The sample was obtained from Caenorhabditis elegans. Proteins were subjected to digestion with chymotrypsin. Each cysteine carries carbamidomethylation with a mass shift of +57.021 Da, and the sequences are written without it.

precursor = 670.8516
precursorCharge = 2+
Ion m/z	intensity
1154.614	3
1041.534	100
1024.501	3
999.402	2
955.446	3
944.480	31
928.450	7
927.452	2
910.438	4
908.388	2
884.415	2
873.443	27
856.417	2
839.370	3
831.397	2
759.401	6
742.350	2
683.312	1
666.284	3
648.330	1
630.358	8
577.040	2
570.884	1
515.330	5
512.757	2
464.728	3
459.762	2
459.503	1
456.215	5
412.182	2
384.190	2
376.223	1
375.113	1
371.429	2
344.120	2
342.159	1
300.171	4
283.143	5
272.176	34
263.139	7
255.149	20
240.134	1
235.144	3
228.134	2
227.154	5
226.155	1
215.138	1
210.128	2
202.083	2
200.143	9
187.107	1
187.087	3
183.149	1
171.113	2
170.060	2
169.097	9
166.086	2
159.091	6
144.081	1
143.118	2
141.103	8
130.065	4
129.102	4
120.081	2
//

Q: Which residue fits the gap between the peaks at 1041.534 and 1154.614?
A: The spacing comes out at 113.080. That corresponds to leucine or isoleucine (L/I), residue mass 113.084.

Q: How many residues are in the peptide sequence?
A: 11 residues.

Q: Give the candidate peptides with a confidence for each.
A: WLPANEDRLNL (99%)

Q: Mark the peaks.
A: {"int. PA-CO": 141.103, "imm W": 159.091, "int. PA": 169.097, "y2-H2O": 228.134, "a2": 272.176, "int. PAN": 283.143, "b2": 300.171, "int. PANE": 412.182, "y9-NH3++": 512.757, "y4": 515.330, "y5": 630.358, "int. PANEDR": 683.312, "y6": 759.401, "y7-NH3": 856.417, "y7": 873.443, "y8-NH3": 927.452, "y8": 944.480, "y9-NH3": 1024.501, "y9": 1041.534, "y10": 1154.614}

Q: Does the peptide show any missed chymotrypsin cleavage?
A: 2 (after W1 and L9).

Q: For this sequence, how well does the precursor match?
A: Against the calculated m/z of 670.8515, the error is +0.1 ppm.

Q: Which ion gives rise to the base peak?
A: Identity of m/z 1041.534: y9 - the last 9 residues (PANEDRLNL), charge 1+.

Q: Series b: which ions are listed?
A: b2.